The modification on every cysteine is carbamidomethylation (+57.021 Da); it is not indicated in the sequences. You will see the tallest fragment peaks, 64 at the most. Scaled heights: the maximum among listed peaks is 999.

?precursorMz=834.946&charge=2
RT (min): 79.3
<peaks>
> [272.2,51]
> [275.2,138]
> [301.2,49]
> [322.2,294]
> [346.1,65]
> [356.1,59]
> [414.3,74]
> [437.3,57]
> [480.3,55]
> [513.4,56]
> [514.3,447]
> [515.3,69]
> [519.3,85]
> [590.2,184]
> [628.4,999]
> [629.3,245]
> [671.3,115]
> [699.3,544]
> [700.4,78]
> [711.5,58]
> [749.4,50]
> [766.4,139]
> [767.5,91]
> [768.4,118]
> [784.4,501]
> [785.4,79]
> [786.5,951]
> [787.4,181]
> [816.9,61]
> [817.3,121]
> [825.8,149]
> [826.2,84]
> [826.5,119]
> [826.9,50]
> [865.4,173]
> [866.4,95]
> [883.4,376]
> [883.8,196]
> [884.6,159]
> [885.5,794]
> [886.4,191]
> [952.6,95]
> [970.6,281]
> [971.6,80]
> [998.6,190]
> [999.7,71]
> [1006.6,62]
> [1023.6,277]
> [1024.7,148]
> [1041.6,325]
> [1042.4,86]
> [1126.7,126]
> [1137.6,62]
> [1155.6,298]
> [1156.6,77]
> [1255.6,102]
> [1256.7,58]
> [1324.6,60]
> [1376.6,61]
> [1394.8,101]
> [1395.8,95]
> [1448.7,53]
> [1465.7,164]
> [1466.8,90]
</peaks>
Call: GTAAIEQIVSANPAAAGK, 99%
Modifications: none | Chemical formula: C71H121N21O25 | Explained intensity: 83% | Bonds covered: 12 of 17 | Organism: Prymnesium parvum | Precursor neutral mass: 1667.877 Da | Residues whose order the peaks leave open: G1-A4, P13-A14, G17-K18
Fragment assignments:
y3 275.2
b4 301.2
y4 346.1
b5 414.3
y6 514.3
y7 628.4
y7 iso1 629.3
b7 671.3
y8 699.3
y8 iso1 700.4
y15-H2O²⁺ 711.5
b8-H2O 766.4
y9-H2O 768.4
b8 784.4
b8 iso1 785.4
y9 786.5
y9 iso1 787.4
parent-H2O²⁺ 825.8
b9-H2O 865.4
b9-H2O iso1 866.4
b9 883.4
y10 885.5
y10 iso1 886.4
b10-H2O 952.6
b10 970.6
b10 iso1 971.6
y11 998.6
y11 iso1 999.7
b11-H2O 1023.6
b11-H2O iso1 1024.7
b11 1041.6
b11 iso1 1042.4
y12 1126.7
b12-H2O 1137.6
b12 1155.6
b12 iso1 1156.6
y13 1255.6
y13 iso1 1256.7
b15-H2O 1376.6
b15 1394.8
b15 iso1 1395.8
b16-NH3 1448.7
b16 1465.7
b16 iso1 1466.8

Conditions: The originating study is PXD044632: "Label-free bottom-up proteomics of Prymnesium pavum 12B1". The sample comes from Prymnesium parvum. Sample details: strain: 12B1; material: lyophilized cell pellet; extract: tryptic peptides (urea/SDS lysate). Digested with trypsin. Tandem mass spectra were obtained on Orbitrap Fusion by means of CID fragmentation. Fragment masses are of low resolution, good to about 0.5 m/z.